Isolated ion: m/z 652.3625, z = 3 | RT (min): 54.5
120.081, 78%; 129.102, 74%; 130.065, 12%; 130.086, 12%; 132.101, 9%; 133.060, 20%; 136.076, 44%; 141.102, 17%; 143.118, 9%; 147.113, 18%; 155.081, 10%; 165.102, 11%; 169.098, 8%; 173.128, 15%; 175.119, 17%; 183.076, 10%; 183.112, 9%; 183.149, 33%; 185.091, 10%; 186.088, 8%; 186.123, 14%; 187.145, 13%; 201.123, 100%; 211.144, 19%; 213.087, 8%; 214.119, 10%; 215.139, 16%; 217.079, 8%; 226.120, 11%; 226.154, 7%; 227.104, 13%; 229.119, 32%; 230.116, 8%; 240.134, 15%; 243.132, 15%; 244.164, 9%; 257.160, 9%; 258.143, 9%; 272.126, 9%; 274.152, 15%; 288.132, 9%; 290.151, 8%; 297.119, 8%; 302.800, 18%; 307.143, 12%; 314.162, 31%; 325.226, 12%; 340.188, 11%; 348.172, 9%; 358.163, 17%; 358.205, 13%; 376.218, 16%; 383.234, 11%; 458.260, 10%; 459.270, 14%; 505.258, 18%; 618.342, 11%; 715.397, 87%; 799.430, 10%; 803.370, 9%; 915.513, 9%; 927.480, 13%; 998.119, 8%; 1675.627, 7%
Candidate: DLEAQKIELSLPIETQK
Certainty: secure, 99%
PTMs: none
Calculated monoisotopic mass: 1954.0623 Da
Intensity explained: 40%
Backbone bonds with an ion: 9 of 16
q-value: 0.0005
Neutral mass: 1954.066 Da
Identified fragments:
120.081, 78% [none]; 129.102, 74% [y1-18]; 130.065, 12% [none]; 130.086, 12% [y1-17]; 132.101, 9% [none]; 133.060, 20% [none]; 136.076, 44% [none]; 141.102, 17% [none]; 143.118, 9% [none]; 147.113, 18% [y1]; 155.081, 10% [none]; 165.102, 11% [none]; 169.098, 8% [none]; 173.128, 15% [none]; 175.119, 17% [none]; 183.076, 10% [none]; 183.112, 9% [none]; 183.149, 33% [none]; 185.091, 10% [none]; 186.088, 8% [none]; 186.123, 14% [none]; 187.145, 13% [none]; 201.123, 100% [a2]; 211.144, 19% [none]; 213.087, 8% [none]; 214.119, 10% [none]; 215.139, 16% [none]; 217.079, 8% [none]; 226.120, 11% [none]; 226.154, 7% [none]; 227.104, 13% [none]; 229.119, 32% [b2]; 230.116, 8% [none]; 240.134, 15% [none]; 243.132, 15% [none]; 244.164, 9% [none]; 257.160, 9% [y2-18]; 258.143, 9% [y2-17]; 272.126, 9% [none]; 274.152, 15% [none]; 288.132, 9% [none]; 290.151, 8% [none]; 297.119, 8% [none]; 302.800, 18% [none]; 307.143, 12% [none]; 314.162, 31% [none]; 325.226, 12% [none]; 340.188, 11% [internal-PIE]; 348.172, 9% [none]; 358.163, 17% [b3]; 358.205, 13% [y6(2+)]; 376.218, 16% [y3]; 383.234, 11% [none]; 458.260, 10% [y8(2+)]; 459.270, 14% [none]; 505.258, 18% [y4]; 618.342, 11% [y5]; 715.397, 87% [y6]; 799.430, 10% [none]; 803.370, 9% [none]; 915.513, 9% [y8]; 927.480, 13% [b8]; 998.119, 8% [none]; 1675.627, 7% [none]

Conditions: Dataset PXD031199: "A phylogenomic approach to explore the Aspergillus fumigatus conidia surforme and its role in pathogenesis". Sample conditions: material: conidial surface peptides (trypsin shaving); medium: potato dextrose agar. Proteolysis: trypsin. Note that the instrument was Q Exactive HF.